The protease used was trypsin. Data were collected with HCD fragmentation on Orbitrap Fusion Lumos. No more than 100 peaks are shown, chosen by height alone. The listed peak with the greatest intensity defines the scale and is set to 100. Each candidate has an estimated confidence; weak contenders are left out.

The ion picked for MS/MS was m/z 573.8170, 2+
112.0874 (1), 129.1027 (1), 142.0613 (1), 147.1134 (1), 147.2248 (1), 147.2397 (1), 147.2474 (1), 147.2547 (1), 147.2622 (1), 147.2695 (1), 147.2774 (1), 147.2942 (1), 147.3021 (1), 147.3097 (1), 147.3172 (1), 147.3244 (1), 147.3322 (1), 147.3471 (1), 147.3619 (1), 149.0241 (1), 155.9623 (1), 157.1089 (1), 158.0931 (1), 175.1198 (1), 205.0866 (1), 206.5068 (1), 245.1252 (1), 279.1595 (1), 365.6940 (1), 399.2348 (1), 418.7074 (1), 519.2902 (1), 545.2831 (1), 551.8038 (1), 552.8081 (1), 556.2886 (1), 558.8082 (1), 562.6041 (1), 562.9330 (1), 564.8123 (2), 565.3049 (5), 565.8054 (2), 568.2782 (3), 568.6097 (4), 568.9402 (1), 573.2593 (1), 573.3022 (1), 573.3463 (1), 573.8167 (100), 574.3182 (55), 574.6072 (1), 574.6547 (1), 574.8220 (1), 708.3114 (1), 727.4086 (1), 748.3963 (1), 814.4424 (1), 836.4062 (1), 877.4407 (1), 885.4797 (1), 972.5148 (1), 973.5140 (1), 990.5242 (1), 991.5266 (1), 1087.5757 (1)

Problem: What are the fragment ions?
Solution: 112.0874 -> immonium R-NH3 | 157.1089 -> y1-H2O | 158.0931 -> y1-NH3 | 175.1198 -> y1 | 245.1252 -> y2-NH3 | 365.6940 -> y7-H2O^2 | 399.2348 -> b3 | 519.2902 -> y5 | 564.8123 -> precursor-H2O^2 | 565.3049 -> precursor-NH3^2 | 565.8054 -> precursor-NH3^2 13C | 573.8167 -> precursor^2 | 574.3182 -> precursor^2 13C | 574.8220 -> precursor^2 13C2 | 727.4086 -> b6 | 748.3963 -> y7 | 814.4424 -> b7 | 877.4407 -> y8 | 885.4797 -> b8 | 972.5148 -> b9 | 973.5140 -> b9 13C | 990.5242 -> y9 | 991.5266 -> y9 13C

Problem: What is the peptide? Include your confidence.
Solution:
  RLETQVSASR: confident

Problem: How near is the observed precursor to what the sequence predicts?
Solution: Computed m/z 573.8149, giving +3.6 ppm error.